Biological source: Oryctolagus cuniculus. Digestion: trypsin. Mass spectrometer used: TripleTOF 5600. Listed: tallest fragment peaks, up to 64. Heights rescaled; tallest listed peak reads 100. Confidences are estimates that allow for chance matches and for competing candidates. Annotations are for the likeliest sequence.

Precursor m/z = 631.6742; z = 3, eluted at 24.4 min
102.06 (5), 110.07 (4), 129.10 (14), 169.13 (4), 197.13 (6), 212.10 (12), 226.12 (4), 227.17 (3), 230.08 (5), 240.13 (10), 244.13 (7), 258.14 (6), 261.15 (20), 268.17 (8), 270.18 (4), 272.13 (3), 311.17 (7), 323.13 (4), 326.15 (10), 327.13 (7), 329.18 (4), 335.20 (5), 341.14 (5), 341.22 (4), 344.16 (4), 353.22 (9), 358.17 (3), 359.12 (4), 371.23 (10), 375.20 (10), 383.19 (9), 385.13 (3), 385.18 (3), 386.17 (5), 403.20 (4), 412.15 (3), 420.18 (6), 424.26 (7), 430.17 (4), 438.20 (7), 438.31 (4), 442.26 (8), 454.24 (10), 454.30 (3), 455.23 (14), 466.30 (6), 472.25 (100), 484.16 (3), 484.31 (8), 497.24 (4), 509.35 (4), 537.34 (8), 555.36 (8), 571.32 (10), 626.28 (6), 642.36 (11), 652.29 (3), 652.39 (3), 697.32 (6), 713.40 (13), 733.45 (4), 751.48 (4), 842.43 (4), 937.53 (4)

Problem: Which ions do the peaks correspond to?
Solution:
a1: 102.06
y1-H2O: 129.10
PV-CO internal: 169.13
PV internal: 197.13
PN internal: 212.10
LI internal: 227.17
b2-H2O: 240.13
y2-NH3: 244.13
b2: 258.14
y2: 261.15
VPN internal: 311.17
PNN internal: 326.15
b3-H2O: 353.22
y3-NH3: 358.17
DNE internal: 359.12
b3: 371.23
y3: 375.20
PVAD internal: 383.19
NEAA internal: 386.17
y4-H2O: 454.24
y4-NH3: 455.23
b4-H2O: 466.30
y4: 472.25
b4: 484.31
b5-H2O: 537.34
b5: 555.36
y5: 571.32
PVADNE internal: 626.28
y6: 642.36
b6: 652.39
y7: 713.40
b7-H2O: 733.45
b7: 751.48
y8: 842.43
b9: 937.53

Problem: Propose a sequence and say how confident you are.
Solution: EKLIAPVADNEAAVPNNK
Match confidence: 99%
Not ruled out: -

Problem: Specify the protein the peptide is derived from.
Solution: L-lactate dehydrogenase (LDHB, A0A5F9DPL1), residues 6 to 23.

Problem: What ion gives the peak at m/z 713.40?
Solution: The ion y7 gives the peak at m/z 713.40; it corresponds to the last 7 residues (AAVPNNK), charge 1+.

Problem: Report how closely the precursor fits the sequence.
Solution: A theoretical m/z of 631.6741 puts the error at +0.2 ppm.